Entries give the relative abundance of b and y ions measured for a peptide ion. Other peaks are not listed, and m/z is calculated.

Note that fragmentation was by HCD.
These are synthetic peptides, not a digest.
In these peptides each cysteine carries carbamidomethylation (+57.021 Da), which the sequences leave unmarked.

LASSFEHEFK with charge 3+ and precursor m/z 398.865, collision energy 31
-----
505.733; 1000 = y8 2+
462.217; 786 = y7 2+
836.394; 749 = y6
689.325; 721 = y5
560.283; 714 = y4
923.426; 646 = y7
294.181; 608 = y2
147.113; 602 = y1
418.701; 436 = y6 2+
185.128; 433 = b2
541.251; 372 = y9 2+
423.224; 282 = y3
1010.458; 118 = y8
280.645; 73 = y4 2+
345.166; 52 = y5 2+
-----

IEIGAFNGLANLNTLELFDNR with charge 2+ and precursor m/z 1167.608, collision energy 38
-----
289.162; 1000 = y2
243.134; 316 = b2
1419.723; 299 = y12
664.341; 262 = y5
175.119; 218 = y1
1121.559; 187 = y9
1348.686; 162 = y11
793.384; 157 = y6
404.189; 149 = y3
551.257; 124 = y4
1007.516; 111 = y8
1703.871; 84 = y15
1234.643; 79 = y10
906.468; 69 = y7
-----

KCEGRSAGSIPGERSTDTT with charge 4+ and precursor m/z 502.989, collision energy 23
-----
630.630; 1000 = b18 3+
596.948; 531 = b17 3+
631.298; 405 = b5
523.756; 321 = b10 2+
120.066; 293 = y1
482.223; 103 = y9 2+
467.214; 91 = b9 2+
221.113; 53 = y2
558.606; 46 = b16 3+
894.918; 18 = b17 2+
963.438; 17 = y9
866.385; 14 = y8
495.912; 11 = b14 3+
1046.505; 10 = b10
945.442; 9 = b18 2+
524.923; 9 = b15 3+
600.793; 8 = b12 2+
933.421; 7 = b9
582.281; 6 = y11 2+
-----

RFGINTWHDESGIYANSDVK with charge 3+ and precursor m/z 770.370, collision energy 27
-----
1032.464; 1000 = b18 2+
564.273; 856 = b9 2+
875.452; 802 = b7
628.794; 786 = b10 2+
757.363; 773 = b13 2+
246.181; 772 = y2
796.384; 686 = y7
700.821; 628 = b12 2+
717.828; 588 = y13 2+
506.759; 583 = b8 2+
672.310; 546 = b11 2+
1297.591; 543 = y12
1053.521; 473 = y10
838.894; 420 = b14 2+
966.489; 404 = y9
147.113; 367 = y1
689.373; 320 = b6
1182.564; 305 = y11
874.413; 294 = b15 2+
633.320; 248 = y6
1081.998; 160 = b19 2+
562.283; 132 = y5
909.468; 132 = y8
931.434; 129 = b16 2+
448.240; 129 = y4
1434.650; 123 = y13
588.325; 110 = b5
1012.511; 89 = b8
361.208; 68 = y3
974.950; 65 = b17 2+
974.955; 65 = y17 2+
474.282; 59 = b4
861.392; 46 = y15 2+
1127.538; 44 = b9
438.230; 38 = b7 2+
810.868; 38 = y14 2+
1513.718; 33 = b13
-----

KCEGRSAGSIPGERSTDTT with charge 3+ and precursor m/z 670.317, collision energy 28
-----
963.438; 1000 = y9
940.924; 887 = y18 2+
523.756; 864 = b10 2+
482.223; 786 = y9 2+
1046.505; 286 = b10
467.214; 243 = b9 2+
860.908; 224 = y17 2+
665.314; 178 = b13 2+
894.918; 165 = b17 2+
120.066; 146 = y1
945.442; 138 = b18 2+
866.385; 105 = y8
933.421; 99 = b9
796.387; 81 = y16 2+
221.113; 63 = y2
-----

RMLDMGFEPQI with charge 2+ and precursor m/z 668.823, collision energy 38
-----
980.433; 1000 = b8
516.260; 692 = b4
357.213; 563 = y3
704.322; 521 = b6
851.390; 426 = b7
260.160; 147 = y2
647.300; 113 = b5
936.413; 105 = y8
132.102; 97 = y1
1205.544; 55 = b10
401.233; 55 = b3
-----

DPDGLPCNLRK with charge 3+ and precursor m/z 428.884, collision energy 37
-----
394.216; 1000 = y6 2+
787.424; 945 = y6
690.372; 564 = y5
530.341; 375 = y4
213.087; 222 = b2
416.298; 122 = y3
147.113; 89 = y1
303.214; 82 = y2
385.135; 79 = b4
345.689; 66 = y5 2+
328.114; 43 = b3
498.219; 40 = b5
536.782; 28 = y9 2+
450.758; 27 = y7 2+
957.530; 11 = y8
1072.557; 9 = y9
900.508; 9 = y7
479.269; 8 = y8 2+
-----

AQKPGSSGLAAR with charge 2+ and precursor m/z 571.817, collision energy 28
-----
815.437; 1000 = y9
472.270; 291 = y10 2+
200.103; 206 = b2
943.532; 85 = y10
718.384; 38 = y8
328.198; 34 = b3
408.222; 28 = y9 2+
175.119; 15 = y1
574.331; 14 = y6
536.299; 13 = y11 2+
661.363; 12 = y7
425.251; 10 = b4
487.299; 9 = y5
-----

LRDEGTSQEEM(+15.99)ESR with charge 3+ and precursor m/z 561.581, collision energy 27
-----
796.314; 1000 = y6
672.331; 919 = b6
667.272; 873 = y5
538.229; 745 = y4
759.363; 524 = b7
887.422; 357 = b8
391.194; 292 = y3
508.736; 288 = b9 2+
262.151; 242 = y2
571.283; 231 = b5
924.373; 202 = y7
462.690; 151 = y7 2+
444.215; 149 = b8 2+
1016.464; 137 = b9
506.206; 133 = y8 2+
336.669; 127 = b6 2+
514.262; 125 = b4
380.185; 115 = b7 2+
334.139; 105 = y5 2+
175.119; 86 = y1
573.257; 83 = b10 2+
398.661; 70 = y6 2+
269.618; 68 = y4 2+
1011.405; 52 = y8
646.775; 45 = b11 2+
1145.507; 39 = b10
270.192; 37 = b2
385.219; 34 = b3
-----

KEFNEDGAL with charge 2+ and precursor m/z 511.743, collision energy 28
-----
891.384; 1000 = b8
132.102; 894 = y1
820.347; 583 = b7
203.139; 138 = y2
648.299; 114 = b5
763.326; 111 = b6
382.167; 72 = b6 2+
405.213; 62 = b3
410.677; 57 = b7 2+
258.145; 38 = b2
519.256; 37 = b4
260.160; 20 = y3
324.653; 14 = b5 2+
765.341; 11 = y7
-----

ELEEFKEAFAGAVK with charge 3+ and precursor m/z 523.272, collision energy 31
-----
445.277; 1000 = y5
663.340; 888 = y12 2+
374.240; 760 = y4
592.345; 739 = y6
147.113; 545 = y1
792.425; 531 = y8
534.298; 457 = y10 2+
460.764; 356 = y9 2+
598.819; 331 = y11 2+
246.181; 236 = y2
243.134; 215 = b2
296.676; 131 = y6 2+
920.520; 110 = y9
719.882; 102 = y13 2+
317.218; 87 = y3
223.142; 83 = y5 2+
711.351; 64 = b13 2+
159.113; 54 = y3 2+
-----

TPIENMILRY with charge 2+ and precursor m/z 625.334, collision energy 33
-----
938.476; 1000 = y7
574.810; 644 = y9 2+
809.434; 586 = y6
1051.560; 489 = y8
199.108; 282 = b2
564.350; 214 = y4
695.391; 196 = y5
451.266; 168 = y3
312.192; 151 = b3
338.182; 124 = y2
441.234; 104 = b4
534.797; 82 = b9 2+
1148.613; 68 = y9
555.277; 36 = b5
686.318; 33 = b6
526.284; 28 = y8 2+
182.081; 19 = y1
799.402; 18 = b7
912.486; 4 = b8
1068.587; 3 = b9
-----